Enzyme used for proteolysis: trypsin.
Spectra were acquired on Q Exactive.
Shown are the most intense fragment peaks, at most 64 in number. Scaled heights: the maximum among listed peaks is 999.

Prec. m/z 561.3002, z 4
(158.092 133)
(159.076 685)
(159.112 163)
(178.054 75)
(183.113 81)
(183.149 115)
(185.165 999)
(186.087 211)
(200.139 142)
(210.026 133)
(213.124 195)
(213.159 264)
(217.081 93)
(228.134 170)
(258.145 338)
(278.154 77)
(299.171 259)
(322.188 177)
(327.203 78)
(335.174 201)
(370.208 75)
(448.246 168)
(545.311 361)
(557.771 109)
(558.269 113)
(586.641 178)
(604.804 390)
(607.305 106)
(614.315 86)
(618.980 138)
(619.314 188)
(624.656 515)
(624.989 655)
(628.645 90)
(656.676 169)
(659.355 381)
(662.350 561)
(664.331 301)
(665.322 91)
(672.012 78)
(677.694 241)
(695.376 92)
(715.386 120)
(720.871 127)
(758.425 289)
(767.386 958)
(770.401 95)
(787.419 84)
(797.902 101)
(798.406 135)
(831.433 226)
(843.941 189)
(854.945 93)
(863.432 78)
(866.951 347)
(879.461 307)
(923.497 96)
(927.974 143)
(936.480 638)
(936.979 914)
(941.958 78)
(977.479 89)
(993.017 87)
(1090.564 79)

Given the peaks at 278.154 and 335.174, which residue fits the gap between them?
The interval measures 57.020 and matches glycine (G), residue mass 57.021.

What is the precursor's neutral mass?
By the relation M = (m/z − 1.00728) × 4, M is 2241.172 Da.

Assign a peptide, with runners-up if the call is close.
{"SAVINANYRISGTHVNPLGMK": "99%"}

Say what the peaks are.
y2+ +MK 278.154; y3+ +G 335.174; y5+ +PL 545.311; y6+ +N 659.355; y7+ +V 758.425; y8++ +H 448.246; y15++ 843.941; y16++ +A 879.461; y16+++ 586.641; y17++ +N 936.480; y17+++ 624.656; y18++ +I 993.017; y18+++ 662.350; y19+++ +V 695.376; b2+ +SA 159.076; b3+ +V 258.145; y17-NH3++ 927.974; int(INA) 299.171; int(VIN) 327.203; y17+++ isotope 624.989; y17++ isotope 936.979

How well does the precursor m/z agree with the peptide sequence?
Error in ppm: +1.3 (calculated m/z 561.2995).

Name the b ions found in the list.
b2 and b3.